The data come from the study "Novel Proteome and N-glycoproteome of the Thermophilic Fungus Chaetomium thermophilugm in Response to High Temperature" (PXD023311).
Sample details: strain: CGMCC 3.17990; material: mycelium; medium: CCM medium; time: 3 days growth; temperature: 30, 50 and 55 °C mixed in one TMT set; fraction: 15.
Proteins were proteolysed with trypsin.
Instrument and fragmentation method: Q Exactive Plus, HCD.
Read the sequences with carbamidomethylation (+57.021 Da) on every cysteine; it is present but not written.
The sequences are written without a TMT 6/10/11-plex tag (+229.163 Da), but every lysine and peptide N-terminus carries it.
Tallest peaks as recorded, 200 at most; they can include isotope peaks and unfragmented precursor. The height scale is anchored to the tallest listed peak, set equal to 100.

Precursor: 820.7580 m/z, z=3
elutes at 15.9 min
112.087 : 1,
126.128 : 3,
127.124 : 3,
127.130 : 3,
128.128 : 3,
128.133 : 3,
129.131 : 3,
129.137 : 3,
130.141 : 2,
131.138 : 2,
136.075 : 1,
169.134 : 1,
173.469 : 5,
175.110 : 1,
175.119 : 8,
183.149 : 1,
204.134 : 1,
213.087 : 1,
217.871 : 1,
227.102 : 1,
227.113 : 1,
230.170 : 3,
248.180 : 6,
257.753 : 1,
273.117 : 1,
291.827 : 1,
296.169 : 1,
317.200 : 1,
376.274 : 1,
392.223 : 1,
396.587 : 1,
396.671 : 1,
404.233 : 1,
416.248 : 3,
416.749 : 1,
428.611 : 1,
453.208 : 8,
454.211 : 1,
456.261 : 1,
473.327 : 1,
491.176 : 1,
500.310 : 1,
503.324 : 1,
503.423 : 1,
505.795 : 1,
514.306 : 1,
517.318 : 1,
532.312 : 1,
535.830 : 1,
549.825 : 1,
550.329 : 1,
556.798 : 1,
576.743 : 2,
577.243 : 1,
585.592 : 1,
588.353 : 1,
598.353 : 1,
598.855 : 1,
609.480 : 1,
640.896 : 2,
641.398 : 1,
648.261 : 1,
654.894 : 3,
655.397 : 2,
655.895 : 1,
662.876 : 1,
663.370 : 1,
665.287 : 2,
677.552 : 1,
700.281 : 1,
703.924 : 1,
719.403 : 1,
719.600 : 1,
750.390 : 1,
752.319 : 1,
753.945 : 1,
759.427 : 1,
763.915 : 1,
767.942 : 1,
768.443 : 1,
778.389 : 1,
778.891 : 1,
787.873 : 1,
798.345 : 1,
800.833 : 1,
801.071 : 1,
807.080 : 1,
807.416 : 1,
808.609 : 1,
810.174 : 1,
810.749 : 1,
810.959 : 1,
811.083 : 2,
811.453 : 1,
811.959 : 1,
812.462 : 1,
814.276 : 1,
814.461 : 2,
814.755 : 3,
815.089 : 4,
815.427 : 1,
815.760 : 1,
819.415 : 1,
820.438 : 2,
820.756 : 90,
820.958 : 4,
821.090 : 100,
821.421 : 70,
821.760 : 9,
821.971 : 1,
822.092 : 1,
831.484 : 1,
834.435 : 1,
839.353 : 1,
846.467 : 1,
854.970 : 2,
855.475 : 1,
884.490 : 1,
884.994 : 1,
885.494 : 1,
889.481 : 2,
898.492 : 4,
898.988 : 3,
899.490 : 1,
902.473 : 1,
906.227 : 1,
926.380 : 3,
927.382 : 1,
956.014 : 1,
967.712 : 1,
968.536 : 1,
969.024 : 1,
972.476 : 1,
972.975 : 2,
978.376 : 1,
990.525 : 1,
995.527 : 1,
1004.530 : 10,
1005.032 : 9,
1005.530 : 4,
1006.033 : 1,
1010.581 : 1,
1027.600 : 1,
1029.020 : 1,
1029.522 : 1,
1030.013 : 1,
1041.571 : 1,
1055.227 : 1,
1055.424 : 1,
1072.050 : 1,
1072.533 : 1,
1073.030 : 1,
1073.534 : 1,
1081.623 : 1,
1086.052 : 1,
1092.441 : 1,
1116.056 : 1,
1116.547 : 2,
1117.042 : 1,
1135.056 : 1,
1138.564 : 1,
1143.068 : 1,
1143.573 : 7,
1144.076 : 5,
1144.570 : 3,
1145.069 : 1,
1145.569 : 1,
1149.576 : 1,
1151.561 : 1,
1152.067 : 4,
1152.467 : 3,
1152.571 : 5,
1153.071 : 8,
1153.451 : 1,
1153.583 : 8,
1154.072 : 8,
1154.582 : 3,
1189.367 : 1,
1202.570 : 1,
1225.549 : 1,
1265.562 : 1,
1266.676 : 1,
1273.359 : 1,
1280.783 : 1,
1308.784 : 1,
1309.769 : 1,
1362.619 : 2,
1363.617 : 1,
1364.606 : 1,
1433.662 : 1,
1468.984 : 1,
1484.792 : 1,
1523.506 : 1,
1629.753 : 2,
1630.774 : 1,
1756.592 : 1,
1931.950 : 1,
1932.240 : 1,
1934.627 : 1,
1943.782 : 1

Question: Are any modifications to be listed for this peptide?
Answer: No, none.

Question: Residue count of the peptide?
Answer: Number of residues: 21.

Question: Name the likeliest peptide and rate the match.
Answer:
* SSIASRPVAPLPESSSPDYDR (confident, 99%)

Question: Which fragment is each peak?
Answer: imm. R-NH3 = 112.09 | reporter ion = 126.13 | reporter ion = 127.12 | reporter ion = 127.13 | reporter ion = 128.13 | reporter ion = 128.13 | reporter ion = 129.13 | reporter ion = 129.14 | reporter ion = 130.14 | reporter ion = 131.14 | imm. Y = 136.08 | y1 = 175.12 | internal-PD = 213.09 | internal-PE = 227.10 | cleaved tag = 230.17 | y2-NH3 = 273.12 | b1 = 317.20 | b2 = 404.23 | b6++ = 416.25 | b6++ isotope = 416.75 | y3 = 453.21 | y3 isotope = 454.21 | b7-NH3++ = 456.26 | internal-PDYD = 491.18 | b8-NH3++ = 505.80 | b8++ = 514.31 | b3 = 517.32 | b9++ = 549.83 | b9++ isotope = 550.33 | y10++ = 576.74 | y10++ isotope = 577.24 | b4 = 588.35 | b10++ = 598.35 | b10++ isotope = 598.86 | y5-NH3 = 648.26 | b11++ = 654.89 | b11++ isotope = 655.40 | b11++ 2nd isotope = 655.90 | y5 = 665.29 | y6 = 752.32 | b13-NH3++ = 759.43 | b13++ = 767.94 | b13++ isotope = 768.44 | b14++ = 811.45 | b14++ isotope = 811.96 | b14++ 2nd isotope = 812.46 | b6-NH3 = 814.46 | parent-H2O+++ = 814.76 | parent-H2O+++ isotope = 815.09 | parent-H2O+++ 2nd isotope = 815.43 | parent-H2O+++ 3rd isotope = 815.76 | parent+++ = 820.76 | parent+++ isotope = 821.09 | parent+++ 2nd isotope = 821.42 | parent+++ 3rd isotope = 821.76 | b6 = 831.48 | y7 = 839.35 | b15-NH3++ = 846.47 | b15++ = 854.97 | b15++ isotope = 855.48 | b16-H2O++ = 889.48 | b16++ = 898.49 | b16++ isotope = 898.99 | b16++ 2nd isotope = 899.49 | y8 = 926.38 | y8 isotope = 927.38 | y18++ = 972.48 | b18-H2O++ = 995.53 | b18++ = 1004.53 | b18++ isotope = 1005.03 | b18++ 2nd isotope = 1005.53 | b18++ 3rd isotope = 1006.03 | b8-NH3 = 1010.58 | b8 = 1027.60 | y19++ = 1029.02 | y19++ isotope = 1029.52 | y9 = 1055.42 | y20++ = 1072.53 | y20++ isotope = 1073.03 | y20++ 2nd isotope = 1073.53 | b9-NH3 = 1081.62 | b19++ = 1086.05 | b20-NH3++ = 1135.06 | b20++ = 1143.57 | b20++ isotope = 1144.08 | b20++ 2nd isotope = 1144.57 | b20++ 3rd isotope = 1145.07 | y10 = 1152.47 | y11 = 1265.56 | a11 = 1280.78 | b11 = 1308.78 | y12 = 1362.62 | y12 isotope = 1363.62 | y13 = 1433.66 | y15 = 1629.75

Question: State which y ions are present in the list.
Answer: y1, y3, y5, y6, y7, y8, y9, y10, y11, y12, y13, y15, y18, y19 and y20.

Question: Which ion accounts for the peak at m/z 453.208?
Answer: The m/z 453.208 peak is y3, meaning the last 3 residues (YDR), charge 1+.

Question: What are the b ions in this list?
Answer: b1, b2, b3, b4, b6, b8, b9, b10, b11, b13, b14, b15, b16, b18, b19 and b20.

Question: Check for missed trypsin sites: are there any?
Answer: The peptide contains none.